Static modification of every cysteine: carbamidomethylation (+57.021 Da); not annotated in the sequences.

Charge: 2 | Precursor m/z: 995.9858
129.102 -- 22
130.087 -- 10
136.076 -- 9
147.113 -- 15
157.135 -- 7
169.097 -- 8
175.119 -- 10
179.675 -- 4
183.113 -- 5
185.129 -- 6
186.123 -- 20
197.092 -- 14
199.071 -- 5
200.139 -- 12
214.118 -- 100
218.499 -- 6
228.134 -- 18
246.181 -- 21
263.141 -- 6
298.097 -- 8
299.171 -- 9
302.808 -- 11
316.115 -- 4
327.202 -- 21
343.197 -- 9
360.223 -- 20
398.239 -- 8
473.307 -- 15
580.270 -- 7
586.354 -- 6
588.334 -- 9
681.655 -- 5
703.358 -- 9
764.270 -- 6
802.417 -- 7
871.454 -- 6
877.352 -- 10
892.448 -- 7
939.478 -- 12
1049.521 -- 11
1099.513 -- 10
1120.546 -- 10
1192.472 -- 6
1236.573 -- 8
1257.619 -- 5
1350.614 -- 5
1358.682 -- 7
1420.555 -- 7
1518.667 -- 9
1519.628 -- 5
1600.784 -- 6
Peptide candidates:
1. VNIAEDLHCHVDDINVK | 0.99
Formula: C84H135N25O29S
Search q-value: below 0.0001
Species: Proteus mirabilis
Assignments: 147.11 (y1) | 246.18 (y2) | 360.22 (y3) | 473.31 (y4) | 588.33 (y5) | 703.36 (y6) | 802.42 (y7) | 939.48 (y8) | 1099.51 (y9) | 1236.57 (y10) | 214.12 (b2) | 327.20 (b3) | 398.24 (b4) | 892.45 (b8) | 1518.67 (b13) | 129.10 (y1-H2O) | 130.09 (y1-NH3) | 343.20 (y3-NH3) | 197.09 (b2-NH3) | 186.12 (a2) | 157.14 (int IA-CO) | 185.13 (int IA) | 200.14 (int NI-CO) | 228.13 (int NI) | 298.10 (int HC) | 299.17 (int NIA) | 316.12 (int AED)

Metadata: Organisms in this study: Candida albicans and Proteus mirabilis HI4320. Recorded for this sample: strain: HI4320; medium: KBM cell culture medium; treatment: none (unconditioned medium); time: 5 h. The digest was prepared with trypsin. Spectrometer: Q Exactive HF.